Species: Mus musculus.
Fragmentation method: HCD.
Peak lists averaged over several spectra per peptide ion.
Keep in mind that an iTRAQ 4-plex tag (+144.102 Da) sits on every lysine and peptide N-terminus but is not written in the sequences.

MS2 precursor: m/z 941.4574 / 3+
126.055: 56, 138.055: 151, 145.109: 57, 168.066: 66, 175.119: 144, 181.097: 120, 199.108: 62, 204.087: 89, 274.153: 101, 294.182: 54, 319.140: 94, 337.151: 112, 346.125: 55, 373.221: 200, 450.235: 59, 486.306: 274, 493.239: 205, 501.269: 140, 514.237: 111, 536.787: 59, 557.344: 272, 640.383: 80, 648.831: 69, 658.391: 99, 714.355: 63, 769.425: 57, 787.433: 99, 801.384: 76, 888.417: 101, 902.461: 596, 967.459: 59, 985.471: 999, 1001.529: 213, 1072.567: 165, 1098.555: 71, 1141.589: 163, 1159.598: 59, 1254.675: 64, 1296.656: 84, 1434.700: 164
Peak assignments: y1 +R 175.119 | y4 +SHD 514.237 | y6 +SL 714.355 | y7 +S 801.384 | y8 +S 888.417 | y9 +P 985.471 | y9++ 493.239 | y10 +L 1098.555 | y12 +PT 1296.656 | y12++ 648.831 | b1 +E 274.153 | b2 +V 373.221 | b3 +I 486.306 | b4 +A 557.344 | b5 +T 658.391 | b6 +E 787.433 | b7 +D 902.461 | b8 +V 1001.529 | b9 +A 1072.567 | b10 +S 1159.598 | y9-H2O 967.459 | b5-H2O 640.383 | b6-H2O 769.425 | b10-H2O 1141.589 | b11-H2O 1254.675 | internal PT-H2O 181.097 | internal PT 199.108 | internal TED 346.125 | whole tag 145.109
Rank 1: EVIATEDVASLSS[Phospho]PTLPSSSLSHDR
Est. probability: 0.80
Other contenders: EVIATEDVASLS[Phospho]SPTLPSSSLSHDR 0.15